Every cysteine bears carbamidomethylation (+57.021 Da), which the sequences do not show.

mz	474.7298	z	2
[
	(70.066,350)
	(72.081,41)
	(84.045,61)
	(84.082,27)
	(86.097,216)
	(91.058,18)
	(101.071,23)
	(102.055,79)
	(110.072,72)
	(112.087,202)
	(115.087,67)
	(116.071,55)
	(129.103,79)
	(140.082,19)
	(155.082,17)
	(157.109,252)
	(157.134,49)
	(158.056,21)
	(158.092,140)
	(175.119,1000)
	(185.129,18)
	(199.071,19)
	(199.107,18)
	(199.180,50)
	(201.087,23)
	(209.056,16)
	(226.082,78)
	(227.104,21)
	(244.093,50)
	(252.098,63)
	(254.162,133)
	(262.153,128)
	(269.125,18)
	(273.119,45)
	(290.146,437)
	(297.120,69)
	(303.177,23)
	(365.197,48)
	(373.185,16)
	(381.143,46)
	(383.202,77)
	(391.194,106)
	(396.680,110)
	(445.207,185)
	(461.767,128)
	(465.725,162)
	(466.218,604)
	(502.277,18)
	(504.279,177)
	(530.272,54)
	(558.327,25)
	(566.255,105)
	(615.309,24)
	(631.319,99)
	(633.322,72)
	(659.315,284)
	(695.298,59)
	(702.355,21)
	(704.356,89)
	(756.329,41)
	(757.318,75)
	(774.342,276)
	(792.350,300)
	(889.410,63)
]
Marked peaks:
y(1)	175.119
precursor-NH3++	466.218
y(2)	290.146
immonium P	70.066
y(6)	792.350
b(5)	659.315
b(6)	774.342
y(1)-H2O	157.109
immonium R-NH3	112.087
precursor-H2O++	465.725
y(1)-NH3	158.092
b(2)	254.162
y(6)++	396.680
y(4)	566.255
a(5)	631.319
immonium E	102.055
b(3)	383.202
b(6)-NH3	757.318
immonium E-H2O	84.045
y(5)	695.298
b(4)	530.272
b(3)-H2O	365.197
y(2)-NH3	273.119
b(6)-H2O	756.329
int(PE)	227.104
int(PE-CO)	199.107
a(4)	502.277
Match: RPEFEDR (99%)
Matched intensity: 70% | Cleavages seen: 6 of 6 | Protein match: Cytosolic nonspecific dipeptidase (Glutamate carboxypeptidase-like protein 1) (FRAAL3240, Q0RKS1) | Protein's organism: Frankia alni | Neutral mass: 947.445 Da | Order not shown by the fragments: none

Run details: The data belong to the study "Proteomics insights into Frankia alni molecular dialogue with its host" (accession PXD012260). The sample was sourced from Frankia alni ACN14a. Sample details: strain: ACN14a. Proteins were cut into peptides with trypsin. The instrument was Q Exactive.